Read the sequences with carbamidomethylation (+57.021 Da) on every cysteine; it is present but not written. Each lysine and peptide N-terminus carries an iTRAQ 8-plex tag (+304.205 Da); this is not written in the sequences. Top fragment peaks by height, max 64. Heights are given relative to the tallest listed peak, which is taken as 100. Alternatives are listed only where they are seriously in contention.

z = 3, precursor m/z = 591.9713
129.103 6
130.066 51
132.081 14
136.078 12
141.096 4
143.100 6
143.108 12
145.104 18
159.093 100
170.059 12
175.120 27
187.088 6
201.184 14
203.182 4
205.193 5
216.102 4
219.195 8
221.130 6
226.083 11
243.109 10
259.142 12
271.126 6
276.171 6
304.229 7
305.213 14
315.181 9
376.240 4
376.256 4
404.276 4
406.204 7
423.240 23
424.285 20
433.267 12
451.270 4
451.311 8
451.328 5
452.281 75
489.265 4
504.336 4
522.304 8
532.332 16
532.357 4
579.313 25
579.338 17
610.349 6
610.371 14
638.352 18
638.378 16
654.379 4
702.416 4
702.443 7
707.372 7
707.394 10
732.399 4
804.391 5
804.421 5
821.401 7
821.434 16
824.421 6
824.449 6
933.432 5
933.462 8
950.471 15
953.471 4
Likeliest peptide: FWWENQGVFTR
Conf.: 0.99
Mods: only the fixed ones
Precursor error: -1.2 ppm
Explained intensity: 52%
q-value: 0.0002
Neutral mass: 1772.892 Da
Residues the ladder does not order: none
What each peak is:
129.103 6 ?
130.066 51 ?
132.081 14 ?
136.078 12 ?
141.096 4 ?
143.100 6 ?
143.108 12 ?
145.104 18 ?
159.093 100 immonium W
170.059 12 ?
175.120 27 y(1)
187.088 6 ?
201.184 14 ?
203.182 4 ?
205.193 5 ?
216.102 4 ?
219.195 8 ?
221.130 6 ?
226.083 11 ?
243.109 10 internal NQ
259.142 12 y(2)-NH3
271.126 6 ?
276.171 6 y(2)
304.229 7 ?
305.213 14 whole tag
315.181 9 ?
376.240 4 ?
376.256 4 ?
404.276 4 ?
406.204 7 y(3)-NH3
423.240 23 y(3)
424.285 20 a(1)
433.267 12 ?
451.270 4 ?
451.311 8 ?
451.328 5 ?
452.281 75 b(1)
489.265 4 ?
504.336 4 ?
522.304 8 y(4)
532.332 16 ?
532.357 4 ?
579.313 25 ?
579.338 17 y(5)
610.349 6 ?
610.371 14 a(2)
638.352 18 b(2)
638.378 16 ?
654.379 4 ?
702.416 4 ?
702.443 7 ?
707.372 7 ?
707.394 10 y(6)
732.399 4 ?
804.391 5 y(7)-NH3
804.421 5 ?
821.401 7 ?
821.434 16 y(7)
824.421 6 ?
824.449 6 b(3)
933.432 5 y(8)-NH3
933.462 8 ?
950.471 15 y(8)
953.471 4 b(4)

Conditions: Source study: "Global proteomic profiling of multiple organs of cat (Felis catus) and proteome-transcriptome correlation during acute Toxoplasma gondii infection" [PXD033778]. The sample is from Felis catus. Recorded for this sample: time: 7 days post-infection. Peptides were generated by digestion with trypsin. Data were collected on TripleTOF 5600.